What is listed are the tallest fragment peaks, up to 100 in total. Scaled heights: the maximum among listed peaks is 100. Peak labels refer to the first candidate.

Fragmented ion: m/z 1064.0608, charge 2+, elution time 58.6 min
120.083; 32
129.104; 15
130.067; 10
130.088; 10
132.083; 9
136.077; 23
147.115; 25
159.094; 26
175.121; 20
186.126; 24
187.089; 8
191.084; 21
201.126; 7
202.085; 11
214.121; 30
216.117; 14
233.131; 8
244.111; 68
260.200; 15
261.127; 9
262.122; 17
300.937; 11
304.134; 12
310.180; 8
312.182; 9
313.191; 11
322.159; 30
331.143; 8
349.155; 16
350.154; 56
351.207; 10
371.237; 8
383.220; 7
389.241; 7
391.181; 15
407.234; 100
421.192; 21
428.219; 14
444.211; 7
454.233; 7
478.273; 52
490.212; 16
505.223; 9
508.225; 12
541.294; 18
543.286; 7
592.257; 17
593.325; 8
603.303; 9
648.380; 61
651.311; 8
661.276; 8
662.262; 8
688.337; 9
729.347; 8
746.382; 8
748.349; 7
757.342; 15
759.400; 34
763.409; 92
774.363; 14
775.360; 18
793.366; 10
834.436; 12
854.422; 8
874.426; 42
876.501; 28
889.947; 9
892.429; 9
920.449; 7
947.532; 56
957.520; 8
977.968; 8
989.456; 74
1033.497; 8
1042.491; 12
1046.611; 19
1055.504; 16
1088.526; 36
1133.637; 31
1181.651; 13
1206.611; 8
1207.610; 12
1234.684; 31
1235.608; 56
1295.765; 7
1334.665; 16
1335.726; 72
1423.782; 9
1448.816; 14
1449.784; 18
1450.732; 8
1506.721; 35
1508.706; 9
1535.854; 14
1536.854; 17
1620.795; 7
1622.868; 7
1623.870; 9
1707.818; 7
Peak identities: y1 147.115 | y2 310.180 | y3 407.234 | y11 1133.637 | y12 1234.684 | y13 1335.726 | y14 1448.816 | y15 1535.854 | y16 1622.868 | b2 244.111 | b3 391.181 | b4 505.223 | b5 592.257 | b13 1334.665 | y1-H2O 129.104 | y1-NH3 130.088 | b6-H2O 661.276 | b6-NH3 662.262 | b7-H2O 774.363 | b7-NH3 775.360 | b10-H2O 1033.497 | a2 216.117 | int(KSP) 313.191 | int(FNS-H2O) 331.143 | int(FNS) 349.155 | imm(F) 120.083 | imm(Y) 136.077 | imm(W) 159.094 | y15 iso1 1536.854 | y16 iso1 1623.870
Best hit: GWFNSSITTGVAINGKSPYK, 0.99
Mass error: +12.9 ppm; Matched intensity: 34%; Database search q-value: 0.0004; From protein: Isoleucine--tRNA ligase (ileS, A0A1D2JR27); Observed mass: 2126.107 Da

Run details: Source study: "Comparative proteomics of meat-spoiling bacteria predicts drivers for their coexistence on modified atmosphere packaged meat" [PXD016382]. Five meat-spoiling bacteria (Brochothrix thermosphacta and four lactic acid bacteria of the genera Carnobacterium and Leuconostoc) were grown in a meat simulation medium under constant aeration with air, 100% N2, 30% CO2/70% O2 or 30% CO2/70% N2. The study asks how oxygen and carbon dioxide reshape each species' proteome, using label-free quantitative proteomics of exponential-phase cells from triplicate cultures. Experimental condition: material: bacterial cells; medium: meat simulation medium; time: exponential growth phase. Proteins were proteolysed with trypsin. Mass spectrometer: Q Exactive HF-X. Fragmentation method: HCD.